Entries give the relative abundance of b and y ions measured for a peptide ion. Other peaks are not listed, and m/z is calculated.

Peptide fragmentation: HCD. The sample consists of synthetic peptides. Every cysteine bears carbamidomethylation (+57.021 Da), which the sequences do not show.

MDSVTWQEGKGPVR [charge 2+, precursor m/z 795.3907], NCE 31
* 175.119 -> 3384 y1
* 247.075 -> 4580 b2
* 334.107 -> 5708 b3
* 371.240 -> 478 y3
* 428.262 -> 4590 y4
* 528.783 -> 1846 y9^2+
* 534.223 -> 740 b5
* 556.357 -> 635 y5
* 579.307 -> 3152 y10^2+
* 613.378 -> 6738 y6
* 628.841 -> 634 y11^2+
* 672.357 -> 1976 y12^2+
* 729.870 -> 677 y13^2+
* 742.421 -> 5693 y7
* 870.479 -> 8911 y8
* 1056.558 -> 8428 y9
* 1157.606 -> 10000 y10
* 1343.707 -> 593 y12

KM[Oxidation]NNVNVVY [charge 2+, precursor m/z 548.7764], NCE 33
* 182.081 -> 10000 y1
* 281.150 -> 1793 y2
* 302.150 -> 1021 b5^2+
* 359.171 -> 1844 b6^2+
* 408.705 -> 1482 b7^2+
* 458.239 -> 561 b8^2+
* 504.223 -> 1027 b4
* 603.292 -> 2179 b5
* 717.335 -> 6069 b6
* 816.403 -> 7104 b7
* 915.472 -> 444 b8

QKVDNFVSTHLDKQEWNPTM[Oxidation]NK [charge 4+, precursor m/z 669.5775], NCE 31
* 147.113 -> 1244 y1
* 261.156 -> 952 y2
* 303.649 -> 2257 y5^2+
* 356.229 -> 854 b3
* 408.191 -> 995 y3
* 509.239 -> 1322 y4
* 552.931 -> 591 y13^3+
* 606.292 -> 10000 y5
* 615.625 -> 396 y15^3+
* 648.648 -> 728 y16^3+
* 720.334 -> 3203 y6
* 732.367 -> 587 b6
* 735.685 -> 747 y18^3+
* 760.364 -> 882 y12^2+
* 774.027 -> 727 y19^3+
* 807.050 -> 687 y20^3+
* 828.894 -> 906 y13^2+
* 879.417 -> 544 y14^2+
* 906.414 -> 1168 y7
* 922.933 -> 2037 y15^2+
* 972.468 -> 724 y16^2+
* 1035.456 -> 632 y8
* 1406.637 -> 366 y11

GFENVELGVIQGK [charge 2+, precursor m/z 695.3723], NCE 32
* 147.113 -> 3157 y1
* 204.134 -> 6079 y2
* 205.097 -> 4651 b2
* 332.193 -> 7925 y3
* 445.277 -> 6562 y4
* 601.367 -> 7251 y6
* 714.451 -> 6646 y7
* 843.493 -> 10000 y8

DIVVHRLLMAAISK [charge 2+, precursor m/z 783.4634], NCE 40
* 147.113 -> 10000 y1
* 229.118 -> 9424 b2
* 234.145 -> 8818 y2
* 328.187 -> 3201 b3
* 347.229 -> 1333 y3
* 417.253 -> 3357 b7^2+
* 418.266 -> 637 y4
* 473.795 -> 5337 b8^2+
* 539.315 -> 5171 b9^2+
* 574.834 -> 4624 b10^2+
* 610.353 -> 1847 b11^2+
* 620.344 -> 770 y6
* 720.415 -> 1364 b6
* 946.583 -> 1320 b8
* 1077.624 -> 1021 b9
* 1139.672 -> 995 y10
* 1148.661 -> 2246 b10
* 1219.698 -> 3735 b11
* 1238.740 -> 613 y11

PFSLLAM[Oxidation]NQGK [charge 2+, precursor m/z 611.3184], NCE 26
* 147.113 -> 263 y1
* 204.134 -> 952 y2
* 245.128 -> 5361 b2
* 332.160 -> 3638 b3
* 332.193 -> 322 y3
* 389.200 -> 161 y7^2+
* 445.245 -> 2700 b4
* 445.742 -> 149 y8^2+
* 446.236 -> 1052 y4
* 489.258 -> 142 y9^2+
* 558.329 -> 2142 b5
* 562.792 -> 549 y10^2+
* 593.271 -> 2101 y5
* 629.366 -> 792 b6
* 664.308 -> 7266 y6
* 776.401 -> 351 b7
* 777.392 -> 5601 y7
* 890.476 -> 2206 y8
* 977.508 -> 10000 y9
* 1018.503 -> 307 b9
* 1075.524 -> 112 b10
* 1124.577 -> 2373 y10

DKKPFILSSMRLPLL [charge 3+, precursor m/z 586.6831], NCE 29
* 132.102 -> 10000 y1
* 244.129 -> 1142 b2
* 245.186 -> 5684 y2
* 342.239 -> 1923 y3
* 365.218 -> 2233 b6^2+
* 372.224 -> 556 b3
* 421.760 -> 2734 b7^2+
* 465.276 -> 565 b8^2+
* 508.792 -> 630 b9^2+
* 515.310 -> 1028 y9^2+
* 574.313 -> 669 b10^2+
* 611.424 -> 748 y5
* 616.345 -> 1091 b5
* 652.363 -> 1606 b11^2+
* 708.905 -> 8135 b12^2+
* 729.429 -> 4358 b6
* 742.464 -> 1791 y6
* 757.432 -> 1440 b13^2+
* 757.960 -> 1064 y13^2+
* 813.974 -> 6514 b14^2+
* 829.496 -> 4849 y7
* 842.513 -> 956 b7
* 916.528 -> 7759 y8
* 1029.613 -> 2268 y9

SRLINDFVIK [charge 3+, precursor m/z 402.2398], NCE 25
* 147.113 -> 6816 y1
* 179.116 -> 231 b3^2+
* 180.136 -> 387 y3^2+
* 235.658 -> 264 b4^2+
* 244.140 -> 3071 b2
* 253.670 -> 1069 y4^2+
* 260.197 -> 7866 y2
* 292.679 -> 742 b5^2+
* 311.184 -> 263 y5^2+
* 350.193 -> 1995 b6^2+
* 357.224 -> 10000 b3
* 359.265 -> 9780 y3
* 368.205 -> 277 y6^2+
* 423.727 -> 249 b7^2+
* 424.747 -> 51 y7^2+
* 470.309 -> 9189 b4
* 506.334 -> 5088 y4
* 559.340 -> 109 y9^2+
* 584.352 -> 2756 b5
* 621.361 -> 5459 y5
* 699.378 -> 7686 b6
* 735.404 -> 4897 y6
* 846.447 -> 1317 b7
* 945.515 -> 562 b8

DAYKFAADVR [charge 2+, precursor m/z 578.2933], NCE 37
* 175.119 -> 1229 y1
* 187.071 -> 569 b2
* 274.187 -> 10000 y2
* 339.682 -> 14 y6^2+
* 350.135 -> 230 b3
* 389.214 -> 183 y3
* 403.730 -> 348 y7^2+
* 460.251 -> 332 y4
* 478.230 -> 70 b4
* 485.261 -> 72 y8^2+
* 520.780 -> 26 y9^2+
* 531.289 -> 1616 y5
* 625.298 -> 308 b5
* 678.357 -> 3687 y6
* 696.335 -> 145 b6
* 767.372 -> 33 b7
* 806.452 -> 1216 y7
* 882.399 -> 74 b8
* 969.515 -> 261 y8

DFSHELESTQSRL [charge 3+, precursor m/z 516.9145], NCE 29
* 132.102 -> 2012 y1
* 252.150 -> 407 y4^2+
* 263.103 -> 1089 b2
* 288.203 -> 425 y2
* 302.674 -> 1866 y5^2+
* 308.622 -> 266 b5^2+
* 346.190 -> 526 y6^2+
* 365.164 -> 322 b6^2+
* 375.235 -> 5332 y3
* 429.685 -> 1451 b7^2+
* 473.201 -> 473 b8^2+
* 487.194 -> 790 b4
* 503.294 -> 10000 y4
* 600.304 -> 277 y10^2+
* 604.341 -> 3757 y5
* 616.236 -> 3401 b5
* 643.820 -> 1748 y11^2+
* 691.373 -> 5132 y6
* 729.320 -> 4631 b6
* 820.416 -> 856 y7
* 858.363 -> 3191 b7
* 933.500 -> 299 y8
* 945.395 -> 842 b8
* 1062.543 -> 275 y9

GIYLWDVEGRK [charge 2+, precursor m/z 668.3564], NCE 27
* 147.113 -> 318 y1
* 171.113 -> 863 b2
* 303.214 -> 141 y2
* 334.176 -> 10000 b3
* 360.235 -> 1554 y3
* 445.230 -> 1652 y7^2+
* 447.260 -> 2355 b4
* 489.278 -> 1504 y4
* 501.772 -> 3113 y8^2+
* 583.304 -> 7656 y9^2+
* 588.346 -> 2991 y5
* 595.304 -> 80 b10^2+
* 633.340 -> 838 b5
* 639.846 -> 312 y10^2+
* 703.373 -> 6191 y6
* 748.366 -> 350 b6
* 847.435 -> 183 b7
* 889.453 -> 9951 y7
* 976.477 -> 100 b8
* 1002.537 -> 2922 y8
* 1165.600 -> 1467 y9
* 1189.600 -> 219 b10

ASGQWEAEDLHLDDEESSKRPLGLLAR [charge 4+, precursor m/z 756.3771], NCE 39
* 159.076 -> 7603 b2
* 175.119 -> 7305 y1
* 216.098 -> 2229 b3
* 246.156 -> 626 y2
* 344.156 -> 2061 b4
* 359.240 -> 483 y3
* 370.245 -> 148 y7^2+
* 448.295 -> 282 y8^2+
* 472.324 -> 252 y4
* 512.343 -> 508 y9^2+
* 529.346 -> 773 y5
* 530.236 -> 1254 b5
* 555.859 -> 579 y10^2+
* 599.375 -> 3618 y11^2+
* 642.430 -> 197 y6
* 646.013 -> 3508 y17^3+
* 659.278 -> 327 b6
* 663.896 -> 1781 y12^2+
* 683.708 -> 875 y18^3+
* 722.050 -> 666 y19^3+
* 728.418 -> 5093 y13^2+
* 739.482 -> 4861 y7
* 765.064 -> 381 y20^3+
* 785.931 -> 4954 y14^2+
* 788.743 -> 1685 y21^3+
* 794.359 -> 330 b21^3+
* 831.758 -> 864 y22^3+
* 843.444 -> 7256 y15^2+
* 893.784 -> 382 y23^3+
* 899.987 -> 10000 y16^2+
* 968.516 -> 5601 y17^2+
* 1025.058 -> 1598 y18^2+
* 1082.572 -> 1097 y19^2+
* 1147.093 -> 573 y20^2+
* 1182.611 -> 1151 y21^2+
* 1247.133 -> 422 y22^2+